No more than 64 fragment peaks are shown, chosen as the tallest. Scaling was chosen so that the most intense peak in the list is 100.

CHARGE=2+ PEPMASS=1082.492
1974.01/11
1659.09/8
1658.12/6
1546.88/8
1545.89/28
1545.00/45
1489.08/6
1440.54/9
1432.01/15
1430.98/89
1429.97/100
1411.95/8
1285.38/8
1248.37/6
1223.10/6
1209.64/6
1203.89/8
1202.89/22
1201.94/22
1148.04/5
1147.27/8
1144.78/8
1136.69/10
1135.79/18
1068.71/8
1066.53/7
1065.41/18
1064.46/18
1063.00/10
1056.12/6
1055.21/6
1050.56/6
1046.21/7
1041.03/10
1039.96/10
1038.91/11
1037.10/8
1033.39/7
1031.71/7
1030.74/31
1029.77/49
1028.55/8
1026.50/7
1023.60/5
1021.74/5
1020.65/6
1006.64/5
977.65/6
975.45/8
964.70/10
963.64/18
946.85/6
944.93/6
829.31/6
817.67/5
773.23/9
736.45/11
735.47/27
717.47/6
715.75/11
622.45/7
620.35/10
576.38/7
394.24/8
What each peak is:
817.67	y7
1029.77	y9
1144.78	y10
1201.94	y11
1429.97	y13
715.75	y13 2+
1545.00	y14
773.23	y14 2+
1658.12	y15
394.24	b3
620.35	b5
735.47	b6
963.64	b8
1020.65	b9
1135.79	b10
1411.95	y13-H2O
717.47	b6-H2O
736.45	b6 isotope
964.70	b8 isotope
1030.74	y9 isotope
1136.69	b10 isotope
1430.98	y13 isotope
1545.89	y14 isotope
Assignment: YDDLLDPMGDPDLEEALSR
Confidence: strong
Modifications: none; Elemental formula: C92H142N22O36S; Calculated monoisotopic mass: 2162.9678 Da; Cleavages seen: 8 of 18; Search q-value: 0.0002; Source protein: Complex III subunit VII (SELMODRAFT_235141, D8SUD6); Organism: Selaginella moellendorffii; Precursor neutral mass: 2162.969 Da

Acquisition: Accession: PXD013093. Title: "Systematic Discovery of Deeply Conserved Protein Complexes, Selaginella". Sample origin: Selaginella moellendorffii. Conditions of this sample: run type: fraction series; material: green tissue; extract: native protein extract, size exclusion chromatography; fraction: SEC fraction 04. Digested with trypsin. MS used: Orbitrap Fusion Lumos. Fragments were measured at unit resolution, so match them within 0.5 m/z.